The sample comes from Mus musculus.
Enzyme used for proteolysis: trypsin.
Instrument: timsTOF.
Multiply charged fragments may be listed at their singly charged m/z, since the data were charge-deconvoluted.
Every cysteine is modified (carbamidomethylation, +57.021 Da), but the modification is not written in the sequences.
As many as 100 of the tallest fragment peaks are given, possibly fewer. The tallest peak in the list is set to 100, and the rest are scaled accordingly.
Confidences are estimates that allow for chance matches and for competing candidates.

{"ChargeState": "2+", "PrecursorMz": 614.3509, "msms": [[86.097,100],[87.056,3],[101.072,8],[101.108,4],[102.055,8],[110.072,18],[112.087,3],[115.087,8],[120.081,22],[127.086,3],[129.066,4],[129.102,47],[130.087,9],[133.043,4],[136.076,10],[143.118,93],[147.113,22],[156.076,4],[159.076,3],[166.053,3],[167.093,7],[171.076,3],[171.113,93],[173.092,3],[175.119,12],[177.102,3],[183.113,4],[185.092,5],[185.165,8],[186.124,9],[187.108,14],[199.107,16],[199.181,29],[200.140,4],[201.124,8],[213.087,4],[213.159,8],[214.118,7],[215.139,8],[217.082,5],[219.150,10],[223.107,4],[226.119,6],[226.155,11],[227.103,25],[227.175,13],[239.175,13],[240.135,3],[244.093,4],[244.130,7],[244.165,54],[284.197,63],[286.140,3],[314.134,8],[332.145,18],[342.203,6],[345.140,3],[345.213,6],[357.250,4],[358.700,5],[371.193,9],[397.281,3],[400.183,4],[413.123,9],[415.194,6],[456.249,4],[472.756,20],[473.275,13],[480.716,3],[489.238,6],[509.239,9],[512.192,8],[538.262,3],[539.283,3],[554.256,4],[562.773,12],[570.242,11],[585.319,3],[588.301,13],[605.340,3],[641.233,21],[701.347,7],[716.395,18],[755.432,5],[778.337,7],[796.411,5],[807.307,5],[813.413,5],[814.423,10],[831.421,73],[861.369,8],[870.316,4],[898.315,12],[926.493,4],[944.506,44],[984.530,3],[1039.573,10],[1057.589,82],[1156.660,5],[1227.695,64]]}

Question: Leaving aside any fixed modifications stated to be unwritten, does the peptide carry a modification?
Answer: No reportable modification.

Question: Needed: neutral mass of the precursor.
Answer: Neutral mass: 1226.687 Da; formula: (m/z − 1.00728) × 2.

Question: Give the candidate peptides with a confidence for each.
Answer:
1) AVLIDKDQTPK (confidence 99%)

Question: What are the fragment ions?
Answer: 86.097 (imm L/I); 101.072 (imm Q); 101.108 (imm K); 129.102 (y1-H2O); 130.087 (y1-NH3); 143.118 (a2); 147.113 (y1); 171.113 (b2); 185.165 (internal VL-CO); 199.107 (internal TP); 199.181 (internal LI-CO); 213.159 (internal VL); 226.155 (y2-H2O); 227.175 (internal LI); 244.093 (internal DQ); 244.130 (internal DK); 244.165 (y2); 284.197 (b3); 286.140 (y5-NH3++); 342.203 (internal LID); 345.140 (internal DQT); 345.213 (y3); 358.700 (y6++); 397.281 (b4); 456.249 (y4-NH3); 472.756 (y8++); 473.275 (y4); 588.301 (y5); 605.340 (parent-H2O++); 716.395 (y6); 755.432 (b7); 813.413 (y7-H2O); 831.421 (y7); 926.493 (y8-H2O); 944.506 (y8); 984.530 (b9); 1039.573 (y9-H2O); 1057.589 (y9); 1156.660 (y10); 1227.695 (parent)

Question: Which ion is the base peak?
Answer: The identity of the m/z 86.097 peak is imm L/I: the immonium ion of leucine or isoleucine.

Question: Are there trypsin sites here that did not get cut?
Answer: Missed after K6; count 1.

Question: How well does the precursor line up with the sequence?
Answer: Computed m/z 614.3508, giving +0.2 ppm error.

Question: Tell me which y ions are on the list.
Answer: y1, y2, y3, y4, y5, y6, y7, y8, y9 and y10.